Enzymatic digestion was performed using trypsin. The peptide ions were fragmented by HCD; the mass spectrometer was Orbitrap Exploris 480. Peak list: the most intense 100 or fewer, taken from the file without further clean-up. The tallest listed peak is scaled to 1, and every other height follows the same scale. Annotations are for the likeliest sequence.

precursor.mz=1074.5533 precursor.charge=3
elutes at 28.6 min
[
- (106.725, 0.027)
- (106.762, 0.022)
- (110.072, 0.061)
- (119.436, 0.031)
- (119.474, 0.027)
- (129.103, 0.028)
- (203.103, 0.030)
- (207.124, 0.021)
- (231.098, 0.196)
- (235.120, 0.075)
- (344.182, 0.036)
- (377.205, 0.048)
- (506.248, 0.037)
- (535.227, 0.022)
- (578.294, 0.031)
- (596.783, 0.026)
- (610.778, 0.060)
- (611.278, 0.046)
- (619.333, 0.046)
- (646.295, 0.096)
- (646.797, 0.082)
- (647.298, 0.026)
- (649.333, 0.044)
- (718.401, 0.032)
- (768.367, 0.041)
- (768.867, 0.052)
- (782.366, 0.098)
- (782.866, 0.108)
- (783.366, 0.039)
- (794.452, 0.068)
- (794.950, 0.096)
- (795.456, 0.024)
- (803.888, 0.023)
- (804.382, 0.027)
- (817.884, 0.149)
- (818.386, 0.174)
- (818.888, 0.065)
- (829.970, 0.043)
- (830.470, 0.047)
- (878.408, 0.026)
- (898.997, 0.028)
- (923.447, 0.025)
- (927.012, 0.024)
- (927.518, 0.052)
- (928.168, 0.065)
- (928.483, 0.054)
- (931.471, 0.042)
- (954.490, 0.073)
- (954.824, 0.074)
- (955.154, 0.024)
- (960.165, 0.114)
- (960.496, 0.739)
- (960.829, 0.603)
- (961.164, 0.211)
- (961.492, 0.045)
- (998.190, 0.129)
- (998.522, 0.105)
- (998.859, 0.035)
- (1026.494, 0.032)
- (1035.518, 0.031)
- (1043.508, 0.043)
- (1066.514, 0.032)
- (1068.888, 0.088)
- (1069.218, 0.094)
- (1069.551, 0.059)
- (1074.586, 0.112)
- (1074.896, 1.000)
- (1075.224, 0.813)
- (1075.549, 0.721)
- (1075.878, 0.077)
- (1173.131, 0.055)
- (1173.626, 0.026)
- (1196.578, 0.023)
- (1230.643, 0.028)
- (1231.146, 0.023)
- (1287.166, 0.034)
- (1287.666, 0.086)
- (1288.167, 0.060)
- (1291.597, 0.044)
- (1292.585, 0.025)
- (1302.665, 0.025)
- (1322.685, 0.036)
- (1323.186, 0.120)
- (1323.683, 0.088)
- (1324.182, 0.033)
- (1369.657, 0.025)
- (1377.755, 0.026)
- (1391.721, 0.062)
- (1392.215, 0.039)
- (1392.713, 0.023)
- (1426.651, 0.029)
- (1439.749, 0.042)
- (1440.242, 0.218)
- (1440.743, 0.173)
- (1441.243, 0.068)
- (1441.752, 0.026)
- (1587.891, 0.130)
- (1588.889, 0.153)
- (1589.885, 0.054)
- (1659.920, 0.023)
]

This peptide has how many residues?
It contains 30 residues.

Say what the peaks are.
[(377.205, "y(3) +TEK"), (506.248, "y(4) +E"), (619.333, "y(5) +L"), (718.401, "y(6) +V"), (1377.755, "y(12)"), (1587.891, "y(14) +PL"), (794.452, "y(14)++"), (829.970, "y(15)++ +A"), (927.012, "y(17)++ +GH"), (1287.166, "y(24)++"), (1322.685, "y(25)++ +A"), (1439.749, "y(27)++ +PH"), (960.165, "y(27)+++"), (231.098, "b(2) +TE"), (344.182, "b(3) +I"), (578.294, "b(5) +PH"), (649.333, "b(6) +A"), (878.408, "b(8) +ND"), (1369.657, "b(13)"), (1426.651, "b(14) +G"), (782.366, "b(15)++ +H"), (817.884, "b(16)++ +A"), (129.103, "y(1)-H2O"), (203.103, "a(2)"), (1068.888, "p-NH3+++"), (535.227, "internal PHAND"), (110.072, "immonium H"), (782.866, "b(15)++ isotope"), (783.366, "b(15)++ 2nd isotope"), (794.950, "y(14)++ isotope"), (795.456, "y(14)++ 2nd isotope"), (818.386, "b(16)++ isotope"), (818.888, "b(16)++ 2nd isotope"), (830.470, "y(15)++ isotope"), (927.518, "y(17)++ isotope"), (1069.218, "p-NH3+++ isotope"), (1069.551, "p-NH3+++ 2nd isotope"), (1287.666, "y(24)++ isotope"), (1288.167, "y(24)++ 2nd isotope"), (1588.889, "y(14) isotope"), (1589.885, "y(14) 2nd isotope")]

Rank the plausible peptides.
TEIPHANDTSFGVGHAPLSTTEKIVLETEK (confident)